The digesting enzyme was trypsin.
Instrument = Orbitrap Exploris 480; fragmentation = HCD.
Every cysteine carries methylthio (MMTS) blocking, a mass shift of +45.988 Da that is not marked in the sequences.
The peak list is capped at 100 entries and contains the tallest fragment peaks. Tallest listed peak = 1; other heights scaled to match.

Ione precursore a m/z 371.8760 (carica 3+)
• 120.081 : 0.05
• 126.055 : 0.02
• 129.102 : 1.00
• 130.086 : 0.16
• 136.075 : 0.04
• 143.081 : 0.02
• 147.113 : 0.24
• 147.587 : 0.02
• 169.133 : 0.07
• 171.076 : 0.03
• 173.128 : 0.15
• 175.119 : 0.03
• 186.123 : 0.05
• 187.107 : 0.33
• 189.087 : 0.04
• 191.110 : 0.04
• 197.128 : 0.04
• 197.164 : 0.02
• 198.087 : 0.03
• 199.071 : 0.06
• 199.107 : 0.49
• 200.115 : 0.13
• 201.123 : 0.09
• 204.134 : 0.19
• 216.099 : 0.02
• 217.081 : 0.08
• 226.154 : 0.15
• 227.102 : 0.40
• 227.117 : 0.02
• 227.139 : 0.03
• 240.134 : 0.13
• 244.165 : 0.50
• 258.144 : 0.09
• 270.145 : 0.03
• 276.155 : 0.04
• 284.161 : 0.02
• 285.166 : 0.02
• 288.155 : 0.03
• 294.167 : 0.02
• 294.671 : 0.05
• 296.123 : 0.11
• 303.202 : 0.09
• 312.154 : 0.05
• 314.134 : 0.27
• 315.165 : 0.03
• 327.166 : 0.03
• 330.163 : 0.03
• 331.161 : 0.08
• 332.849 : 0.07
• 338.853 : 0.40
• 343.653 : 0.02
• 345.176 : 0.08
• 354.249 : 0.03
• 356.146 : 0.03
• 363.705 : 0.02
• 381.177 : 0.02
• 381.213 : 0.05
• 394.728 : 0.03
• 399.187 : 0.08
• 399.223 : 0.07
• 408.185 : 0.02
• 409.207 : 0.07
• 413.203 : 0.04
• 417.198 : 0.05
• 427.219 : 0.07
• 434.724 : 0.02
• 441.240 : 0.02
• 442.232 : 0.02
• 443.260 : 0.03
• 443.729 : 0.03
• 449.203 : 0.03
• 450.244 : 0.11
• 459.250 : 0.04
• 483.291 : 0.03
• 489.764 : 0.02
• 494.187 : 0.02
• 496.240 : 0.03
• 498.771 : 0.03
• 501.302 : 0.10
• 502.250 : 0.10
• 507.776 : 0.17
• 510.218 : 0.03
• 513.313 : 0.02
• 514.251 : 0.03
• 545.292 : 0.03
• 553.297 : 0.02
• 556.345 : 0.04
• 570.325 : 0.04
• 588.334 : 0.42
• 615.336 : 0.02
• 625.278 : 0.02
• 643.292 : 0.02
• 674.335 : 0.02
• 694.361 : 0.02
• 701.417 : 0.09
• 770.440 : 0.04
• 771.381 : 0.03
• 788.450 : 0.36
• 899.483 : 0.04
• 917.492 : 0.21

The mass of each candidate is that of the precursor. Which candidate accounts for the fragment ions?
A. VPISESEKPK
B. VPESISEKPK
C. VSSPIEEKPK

Candidate B: VPESISEKPK. Matches (b and y ions) = 9 for A, 13 for B and 5 for C.

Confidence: 99%
Annotated peaks:
y1-H2O+	129.102
y1-NH3+	130.086
y1+	147.113
a2+	169.133
b2+	197.128
y2-H2O+	226.154
y2-NH3+	227.139
y2+	244.165
int SIS-H2O	270.145
int SIS	288.155
y5++	294.671
int PES-H2O	296.123
int ESI-H2O	312.154
int PES	314.134
int SEK-H2O	327.166
int ESI	330.163
y9+++	338.853
int SEK	345.176
y3-H2O+	354.249
y7++	394.728
b4+	413.203
int ESIS	417.198
b8-NH3++	427.219
int SEKP	442.232
y8-H2O++	450.244
y8++	459.250
y4-H2O+	483.291
y9-H2O++	498.771
y4+	501.302
y9++	507.776
int PESIS	514.251
y5-H2O+	570.325
y5+	588.334
int PESISE	643.292
y6+	701.417
y7-H2O+	770.440
y7+	788.450
y8-H2O+	899.483
y8+	917.492